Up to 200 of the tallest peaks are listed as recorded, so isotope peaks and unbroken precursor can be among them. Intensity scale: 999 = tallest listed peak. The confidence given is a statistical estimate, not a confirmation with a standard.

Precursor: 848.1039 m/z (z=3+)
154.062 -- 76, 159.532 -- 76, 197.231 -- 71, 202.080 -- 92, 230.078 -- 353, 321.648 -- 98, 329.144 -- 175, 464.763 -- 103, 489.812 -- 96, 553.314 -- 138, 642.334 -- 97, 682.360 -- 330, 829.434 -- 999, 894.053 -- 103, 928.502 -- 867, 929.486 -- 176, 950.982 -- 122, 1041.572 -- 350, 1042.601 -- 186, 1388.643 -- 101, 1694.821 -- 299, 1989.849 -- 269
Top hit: NDVSLLGMDKEDALIVFEQHIR
Match confidence: 90%
Mods: none
Matched intensity: 72%
Backbone bonds with an ion: 9 of 21
Order taken from the database: N1-D2, S4-L6, G7-A13, Q19-R22
Ions assigned:
202.080,a2
230.078,b2
329.144,b3
464.763,y7++
553.314,y4
642.334,b6
682.360,y5
829.434,y6
928.502,y7
950.982,y16++
1041.572,y8
1388.643,b13

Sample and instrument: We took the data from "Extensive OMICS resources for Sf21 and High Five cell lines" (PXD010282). Species in the dataset: Spodoptera frugiperda and Trichoplusia ni. The protease used was trypsin. Charge deconvolution was applied to those fragments whose charge was readable.